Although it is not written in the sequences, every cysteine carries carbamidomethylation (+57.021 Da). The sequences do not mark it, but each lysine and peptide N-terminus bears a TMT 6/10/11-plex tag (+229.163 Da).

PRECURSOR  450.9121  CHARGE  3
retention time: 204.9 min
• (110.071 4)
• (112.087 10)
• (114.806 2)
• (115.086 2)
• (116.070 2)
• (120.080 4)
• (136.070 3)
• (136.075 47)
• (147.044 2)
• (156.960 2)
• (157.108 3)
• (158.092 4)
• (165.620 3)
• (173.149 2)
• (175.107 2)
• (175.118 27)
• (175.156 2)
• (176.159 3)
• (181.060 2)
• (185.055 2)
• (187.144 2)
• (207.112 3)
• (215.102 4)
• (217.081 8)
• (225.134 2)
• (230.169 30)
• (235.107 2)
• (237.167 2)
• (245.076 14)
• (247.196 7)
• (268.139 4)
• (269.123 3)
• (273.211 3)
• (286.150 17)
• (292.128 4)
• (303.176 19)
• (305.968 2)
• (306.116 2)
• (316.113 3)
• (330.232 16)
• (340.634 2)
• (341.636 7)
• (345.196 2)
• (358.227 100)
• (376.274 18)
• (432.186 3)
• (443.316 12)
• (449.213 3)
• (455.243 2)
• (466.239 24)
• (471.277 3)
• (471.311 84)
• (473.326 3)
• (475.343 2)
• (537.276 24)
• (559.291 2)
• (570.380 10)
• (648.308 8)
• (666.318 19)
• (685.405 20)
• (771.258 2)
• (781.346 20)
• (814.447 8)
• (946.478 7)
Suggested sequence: QLVDEAYQR (confident)
Chemical formula: C56[13C]4H96N15[15N]O19; Precursor error: +0.2 ppm; Matched intensity: 82%; Cleavages seen: 8 of 8; Source protein: PPM-type phosphatase domain-containing protein (CHLRE_01g030200v5, A8HQG8); Residues: 394-402; Neutral mass: 1349.714 Da
Annotation: Imm-R-NH3 at 112.09, Imm-Y at 136.08, y(1)-H2O at 157.11, y(1)-NH3 at 158.09, y(1) at 175.12, AY-CO internal at 207.11, VD internal at 215.10, DE-CO internal at 217.08, cleaved tag at 230.17, AY internal at 235.11, DE internal at 245.08, y(2)-NH3 at 286.15, YQ internal at 292.13, y(2) at 303.18, DEA internal at 316.11, a(1) at 330.23, b(1) at 358.23, a(2) at 443.32, y(3)-NH3 at 449.21, y(3) at 466.24, b(2) at 471.31, y(4) at 537.28, b(3) at 570.38, y(5)-H2O at 648.31, y(5) at 666.32, b(4) at 685.41, y(6) at 781.35, b(5) at 814.45

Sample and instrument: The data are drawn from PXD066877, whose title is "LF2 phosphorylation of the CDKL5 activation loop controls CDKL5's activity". Sample origin: Chlamydomonas reinhardtii. Recorded for this sample: method: TMT 6-plex, Q Exactive Plus. Enzymatic digestion was performed using trypsin. Fragmentation used: HCD.